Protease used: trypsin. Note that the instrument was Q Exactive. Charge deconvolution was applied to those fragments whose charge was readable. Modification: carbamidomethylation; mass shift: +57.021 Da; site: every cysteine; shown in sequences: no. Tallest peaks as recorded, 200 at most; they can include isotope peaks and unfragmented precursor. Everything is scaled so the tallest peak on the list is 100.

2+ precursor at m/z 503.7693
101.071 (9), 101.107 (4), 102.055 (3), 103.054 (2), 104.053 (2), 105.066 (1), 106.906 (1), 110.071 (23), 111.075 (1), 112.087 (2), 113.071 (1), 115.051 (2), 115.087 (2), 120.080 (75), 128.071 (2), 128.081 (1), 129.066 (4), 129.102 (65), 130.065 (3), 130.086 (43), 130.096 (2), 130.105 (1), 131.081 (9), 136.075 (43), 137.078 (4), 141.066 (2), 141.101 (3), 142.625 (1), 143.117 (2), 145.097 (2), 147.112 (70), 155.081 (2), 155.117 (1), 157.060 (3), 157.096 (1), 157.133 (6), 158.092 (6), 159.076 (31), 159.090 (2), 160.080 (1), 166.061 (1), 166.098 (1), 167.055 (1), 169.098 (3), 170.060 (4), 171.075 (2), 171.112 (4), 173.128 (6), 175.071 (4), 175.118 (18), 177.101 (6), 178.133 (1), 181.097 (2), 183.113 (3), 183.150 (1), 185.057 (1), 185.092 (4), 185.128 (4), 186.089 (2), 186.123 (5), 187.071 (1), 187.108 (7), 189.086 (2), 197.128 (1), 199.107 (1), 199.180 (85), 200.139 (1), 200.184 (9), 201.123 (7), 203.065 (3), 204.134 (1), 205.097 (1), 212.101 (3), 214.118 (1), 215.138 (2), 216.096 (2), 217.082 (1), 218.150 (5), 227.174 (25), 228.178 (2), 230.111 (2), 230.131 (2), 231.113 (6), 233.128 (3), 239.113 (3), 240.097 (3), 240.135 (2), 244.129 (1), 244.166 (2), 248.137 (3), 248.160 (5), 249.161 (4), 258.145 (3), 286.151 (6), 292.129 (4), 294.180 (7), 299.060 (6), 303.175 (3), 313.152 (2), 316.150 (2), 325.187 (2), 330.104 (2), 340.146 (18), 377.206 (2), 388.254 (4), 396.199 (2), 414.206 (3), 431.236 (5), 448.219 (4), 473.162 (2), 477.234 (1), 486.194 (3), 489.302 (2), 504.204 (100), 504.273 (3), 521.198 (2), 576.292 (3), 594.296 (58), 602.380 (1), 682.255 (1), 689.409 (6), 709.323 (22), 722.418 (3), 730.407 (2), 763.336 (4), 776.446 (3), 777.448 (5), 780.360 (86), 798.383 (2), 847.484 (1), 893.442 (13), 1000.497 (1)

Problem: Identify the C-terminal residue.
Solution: Arginine, i.e. R.

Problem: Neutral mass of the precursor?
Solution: Computed: 1005.524 Da. Method: (m/z − 1.00728) × 2.

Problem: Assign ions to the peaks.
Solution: immonium Q (101.07), immonium R-NH3 (112.09), immonium Y (136.08), immonium Y iso1 (137.08), y1-NH3 (158.09), y1 (175.12), a2 (199.18), a2 iso1 (200.18), b2 (227.17), b2 iso1 (228.18), y2-NH3 (286.15), y2 (303.18), y3-NH3 (414.21), y3 (431.24), y4 (594.30), y5 (709.32), y6-NH3 (763.34), y6 (780.36), y7 (893.44)

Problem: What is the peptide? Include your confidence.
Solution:
#1 LLADYQQR 99%

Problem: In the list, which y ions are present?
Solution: y1, y2, y3, y4, y5, y6 and y7.

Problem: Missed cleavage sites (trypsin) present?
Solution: None were missed.